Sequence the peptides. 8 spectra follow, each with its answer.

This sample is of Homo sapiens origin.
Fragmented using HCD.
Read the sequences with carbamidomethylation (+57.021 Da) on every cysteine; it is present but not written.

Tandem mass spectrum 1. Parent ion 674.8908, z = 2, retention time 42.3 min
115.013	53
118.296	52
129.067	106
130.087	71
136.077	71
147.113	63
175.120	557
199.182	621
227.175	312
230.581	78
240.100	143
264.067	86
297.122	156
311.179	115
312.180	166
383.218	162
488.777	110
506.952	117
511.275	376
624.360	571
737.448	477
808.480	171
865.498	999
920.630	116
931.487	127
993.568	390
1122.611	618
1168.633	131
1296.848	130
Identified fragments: 129.067 -> int. GA | 175.120 -> y1 | 199.182 -> a2 | 227.175 -> b2 | 312.180 -> y2 | 383.218 -> y3 | 488.777 -> y9-NH3²⁺ | 511.275 -> y4 | 624.360 -> y5 | 737.448 -> y6 | 808.480 -> y7 | 865.498 -> y8 | 993.568 -> y9 | 1122.611 -> y10
Putative peptide: LIEQGALLQAHR - almost certain

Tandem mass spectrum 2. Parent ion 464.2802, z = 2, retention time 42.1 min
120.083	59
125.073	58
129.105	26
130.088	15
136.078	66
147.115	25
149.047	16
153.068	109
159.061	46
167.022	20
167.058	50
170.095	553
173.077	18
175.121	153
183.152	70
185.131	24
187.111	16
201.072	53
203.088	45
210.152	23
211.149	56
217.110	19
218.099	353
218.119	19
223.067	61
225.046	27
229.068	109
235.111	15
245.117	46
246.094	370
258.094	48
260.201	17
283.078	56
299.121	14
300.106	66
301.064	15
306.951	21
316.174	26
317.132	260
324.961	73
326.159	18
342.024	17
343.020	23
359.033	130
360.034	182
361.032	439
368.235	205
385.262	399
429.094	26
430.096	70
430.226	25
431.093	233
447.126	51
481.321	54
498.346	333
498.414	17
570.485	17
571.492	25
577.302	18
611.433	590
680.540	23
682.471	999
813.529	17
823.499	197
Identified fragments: 175.121 -> y1 | 183.152 -> int. LP-CO | 185.131 -> int. AL | 203.088 -> int. MA | 211.149 -> int. LP | 218.099 -> a2 | 229.068 -> b2-NH3 | 246.094 -> b2 | 299.121 -> b3-H2O | 300.106 -> b3-NH3 | 316.174 -> int. MAL | 317.132 -> b3 | 368.235 -> y3-NH3 | 385.262 -> y3 | 481.321 -> y4-NH3 | 498.346 -> y4 | 611.433 -> y5 | 682.471 -> y6
Putative peptide: NMALLPIR - almost certain

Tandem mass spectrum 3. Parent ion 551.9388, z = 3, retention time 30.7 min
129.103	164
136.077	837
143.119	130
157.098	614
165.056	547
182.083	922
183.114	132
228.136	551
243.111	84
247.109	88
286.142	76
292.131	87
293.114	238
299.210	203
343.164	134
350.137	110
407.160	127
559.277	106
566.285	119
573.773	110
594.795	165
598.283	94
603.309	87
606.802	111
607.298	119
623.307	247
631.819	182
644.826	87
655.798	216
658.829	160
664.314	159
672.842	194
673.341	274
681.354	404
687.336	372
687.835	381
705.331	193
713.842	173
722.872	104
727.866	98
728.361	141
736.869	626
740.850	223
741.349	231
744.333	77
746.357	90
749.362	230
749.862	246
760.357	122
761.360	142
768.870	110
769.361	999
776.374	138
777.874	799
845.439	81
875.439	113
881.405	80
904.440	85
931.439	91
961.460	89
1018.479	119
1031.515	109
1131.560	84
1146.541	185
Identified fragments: 129.103 -> a2 | 136.077 -> immonium Y | 157.098 -> b2 | 182.083 -> y1 | 228.136 -> b3 | 243.111 -> int. GGQ | 286.142 -> int. AVD | 292.131 -> y2-H2O | 293.114 -> y2-NH3 | 343.164 -> int. GAVD | 350.137 -> y3-NH3 | 407.160 -> y4-NH3 | 559.277 -> b11²⁺ | 598.283 -> y11-NH3²⁺ | 606.802 -> y11²⁺ | 607.298 -> y11²⁺ iso1 | 655.798 -> y12-NH3²⁺ | 664.314 -> y12²⁺ | 672.842 -> b14²⁺ | 673.341 -> b14²⁺ iso1 | 705.331 -> y13-NH3²⁺ | 713.842 -> y13²⁺ | 727.866 -> b15-H2O²⁺ | 728.361 -> b15-NH3²⁺ | 736.869 -> b15²⁺ | 740.850 -> y14-NH3²⁺ | 741.349 -> y14-NH3²⁺ iso1 | 744.333 -> y7-NH3 | 749.362 -> y14²⁺ | 749.862 -> y14²⁺ iso1 | 761.360 -> y7 | 768.870 -> y15-H2O²⁺ | 769.361 -> y15-NH3²⁺ | 777.874 -> y15²⁺ | 875.439 -> b9-H2O | 881.405 -> y8-NH3
Putative peptide: VGAVDADKHHSLGGQY - almost certain

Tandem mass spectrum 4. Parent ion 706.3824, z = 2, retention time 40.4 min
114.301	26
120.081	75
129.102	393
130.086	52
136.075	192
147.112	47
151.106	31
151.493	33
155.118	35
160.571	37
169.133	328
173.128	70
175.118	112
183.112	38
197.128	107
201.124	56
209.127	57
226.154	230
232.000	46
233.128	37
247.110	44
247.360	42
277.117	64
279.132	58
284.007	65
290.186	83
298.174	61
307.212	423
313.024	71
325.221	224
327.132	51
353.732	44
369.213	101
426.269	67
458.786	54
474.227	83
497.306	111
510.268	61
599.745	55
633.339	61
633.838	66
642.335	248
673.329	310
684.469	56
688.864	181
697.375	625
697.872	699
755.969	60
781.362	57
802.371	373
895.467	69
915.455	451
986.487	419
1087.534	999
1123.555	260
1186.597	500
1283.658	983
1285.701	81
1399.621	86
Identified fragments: 120.081 -> immonium F | 136.075 -> immonium Y | 169.133 -> int. PV-CO | 173.128 -> int. VT-CO | 175.118 -> y1 | 183.112 -> int. VT-H2O | 197.128 -> int. PV | 201.124 -> int. VT | 209.127 -> b2-NH3 | 226.154 -> b2 | 298.174 -> int. PVT | 307.212 -> b3-H2O | 325.221 -> b3 | 369.213 -> int. PVTA | 426.269 -> b4 | 497.306 -> b5 | 510.268 -> y4 | 642.335 -> y11²⁺ | 673.329 -> y5 | 697.375 -> precursor-H2O²⁺ | 697.872 -> precursor-NH3²⁺ | 802.371 -> y6 | 915.455 -> y7 | 986.487 -> y8 | 1087.534 -> y9 | 1186.597 -> y10 | 1283.658 -> y11
Putative peptide: KPVTALEYTFSR - almost certain

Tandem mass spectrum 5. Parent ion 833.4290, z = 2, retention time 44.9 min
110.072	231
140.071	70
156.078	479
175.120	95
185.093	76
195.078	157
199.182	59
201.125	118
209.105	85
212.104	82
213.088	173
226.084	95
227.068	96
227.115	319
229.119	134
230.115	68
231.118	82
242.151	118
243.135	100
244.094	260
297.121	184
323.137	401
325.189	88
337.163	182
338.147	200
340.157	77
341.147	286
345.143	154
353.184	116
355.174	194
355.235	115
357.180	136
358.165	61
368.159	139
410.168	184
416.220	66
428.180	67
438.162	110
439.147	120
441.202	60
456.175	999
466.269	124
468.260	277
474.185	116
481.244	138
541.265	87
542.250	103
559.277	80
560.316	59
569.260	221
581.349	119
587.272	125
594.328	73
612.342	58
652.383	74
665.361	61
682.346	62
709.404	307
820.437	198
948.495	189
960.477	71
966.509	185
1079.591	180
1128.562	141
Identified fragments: 110.072 -> immonium H | 156.078 -> y1 | 201.125 -> int. DL-CO | 209.105 -> y2-H2O | 212.104 -> int. TQ-H2O | 213.088 -> b2-H2O | 227.115 -> y2 | 229.119 -> int. DL | 230.115 -> int. TQ | 242.151 -> int. LQ | 243.135 -> int. IE | 244.094 -> int. QD | 337.163 -> y3-H2O | 338.147 -> y3-NH3 | 341.147 -> b3-H2O | 345.143 -> int. TQD | 355.174 -> y3 | 355.235 -> int. LLQ | 357.180 -> int. QDL | 456.175 -> b4-H2O | 468.260 -> y4 | 474.185 -> b4 | 559.277 -> a5 | 569.260 -> b5-H2O | 581.349 -> y5 | 587.272 -> b5 | 652.383 -> y6 | 682.346 -> b6-H2O | 709.404 -> y7 | 820.437 -> y8-NH3 | 948.495 -> y9-H2O | 966.509 -> y9 | 1079.591 -> y10
Putative peptide: ETQDLIEQGALLQAH - almost certain

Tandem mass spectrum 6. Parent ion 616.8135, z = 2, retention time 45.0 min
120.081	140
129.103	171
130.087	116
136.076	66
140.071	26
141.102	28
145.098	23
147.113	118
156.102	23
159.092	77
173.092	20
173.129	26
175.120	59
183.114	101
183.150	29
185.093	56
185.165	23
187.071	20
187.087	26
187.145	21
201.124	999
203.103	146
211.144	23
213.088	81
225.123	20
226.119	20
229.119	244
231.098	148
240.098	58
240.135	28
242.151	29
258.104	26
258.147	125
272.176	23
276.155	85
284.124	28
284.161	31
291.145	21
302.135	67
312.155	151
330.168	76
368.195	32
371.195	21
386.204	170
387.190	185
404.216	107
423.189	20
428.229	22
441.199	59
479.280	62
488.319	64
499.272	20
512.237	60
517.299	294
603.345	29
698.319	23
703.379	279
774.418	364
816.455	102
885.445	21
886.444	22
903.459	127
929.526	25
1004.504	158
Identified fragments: 129.103 -> y1-H2O | 130.087 -> y1-NH3 | 147.113 -> y1 | 159.092 -> immonium W | 201.124 -> a2 | 203.103 -> int. TE-CO | 213.088 -> int. TE-H2O | 229.119 -> b2 | 231.098 -> int. TE | 242.151 -> int. LQ | 258.147 -> y2-H2O | 276.155 -> y2 | 284.124 -> int. TEA-H2O | 302.135 -> int. TEA | 312.155 -> b3-H2O | 330.168 -> b3 | 371.195 -> int. LQE | 386.204 -> y3-H2O | 387.190 -> y3-NH3 | 404.216 -> y3 | 428.229 -> int. WLQ | 441.199 -> b4-H2O | 512.237 -> b5-H2O | 517.299 -> y4 | 698.319 -> b6-H2O | 703.379 -> y5 | 774.418 -> y6 | 885.445 -> y7-H2O | 886.444 -> y7-H2O iso1 | 903.459 -> y7 | 1004.504 -> y8
Putative peptide: DLTEAWLQEK - almost certain

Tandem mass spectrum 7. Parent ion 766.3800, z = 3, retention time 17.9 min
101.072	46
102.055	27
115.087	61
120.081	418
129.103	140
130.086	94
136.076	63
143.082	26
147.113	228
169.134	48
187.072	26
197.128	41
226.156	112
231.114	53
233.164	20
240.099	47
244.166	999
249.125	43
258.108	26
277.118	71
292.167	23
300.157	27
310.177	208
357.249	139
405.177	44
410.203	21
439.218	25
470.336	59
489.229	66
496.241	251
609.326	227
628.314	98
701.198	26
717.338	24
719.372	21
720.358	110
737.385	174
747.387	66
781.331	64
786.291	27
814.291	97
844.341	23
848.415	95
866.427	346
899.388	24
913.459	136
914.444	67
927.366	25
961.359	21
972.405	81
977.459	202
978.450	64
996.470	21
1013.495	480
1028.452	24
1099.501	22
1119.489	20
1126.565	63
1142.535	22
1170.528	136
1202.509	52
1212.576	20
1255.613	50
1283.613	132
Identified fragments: 101.072 -> immonium Q | 102.055 -> immonium E | 120.081 -> immonium F | 129.103 -> y1-H2O | 130.086 -> y1-NH3 | 136.076 -> immonium Y | 147.113 -> y1 | 187.072 -> int. GE | 240.099 -> int. EQ-H2O | 249.125 -> int. FE-CO | 258.108 -> int. EQ | 277.118 -> int. FE | 292.167 -> y2-H2O | 300.157 -> int. LGE | 310.177 -> y2 | 405.177 -> int. FEQ | 439.218 -> y3 | 496.241 -> y4 | 609.326 -> y5 | 628.314 -> y10²⁺ | 719.372 -> y6-H2O | 720.358 -> y6-NH3 | 737.385 -> y6 | 848.415 -> y7-H2O | 866.427 -> y7 | 996.470 -> y8-NH3 | 1013.495 -> y8 | 1255.613 -> y10
Putative peptide: (carb)-QNLIKQNCELFEQLGEYK - almost certain

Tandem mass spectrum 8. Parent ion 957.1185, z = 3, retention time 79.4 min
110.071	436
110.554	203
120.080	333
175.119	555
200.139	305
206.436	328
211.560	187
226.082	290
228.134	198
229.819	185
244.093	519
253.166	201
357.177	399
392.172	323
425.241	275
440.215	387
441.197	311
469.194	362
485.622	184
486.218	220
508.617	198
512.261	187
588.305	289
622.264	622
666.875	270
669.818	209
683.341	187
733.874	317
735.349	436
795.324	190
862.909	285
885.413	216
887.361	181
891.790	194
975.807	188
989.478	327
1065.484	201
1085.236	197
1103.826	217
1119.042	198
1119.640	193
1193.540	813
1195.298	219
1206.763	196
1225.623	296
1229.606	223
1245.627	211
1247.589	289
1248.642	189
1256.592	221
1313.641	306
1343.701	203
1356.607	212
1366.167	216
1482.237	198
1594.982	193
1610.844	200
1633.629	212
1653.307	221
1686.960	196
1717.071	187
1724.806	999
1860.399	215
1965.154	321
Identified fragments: 110.071 -> immonium H | 120.080 -> immonium F | 175.119 -> y1 | 200.139 -> int. VQ-CO | 226.082 -> b2-H2O | 228.134 -> int. VQ | 244.093 -> b2 | 357.177 -> b3 | 392.172 -> y3 | 469.194 -> b4-NH3 | 486.218 -> b4 | 512.261 -> int. VQFH | 622.264 -> y5 | 735.349 -> y6 | 862.909 -> y16²⁺ | 989.478 -> b8-H2O | 1065.484 -> y9 | 1193.540 -> y11 | 1247.589 -> y22-H2O²⁺ | 1256.592 -> y22²⁺ | 1356.607 -> y12 | 1724.806 -> y16
Putative peptide: QDLEFVQFHPTGIYGAGCLITEGCR picked at isotope +1 - highly likely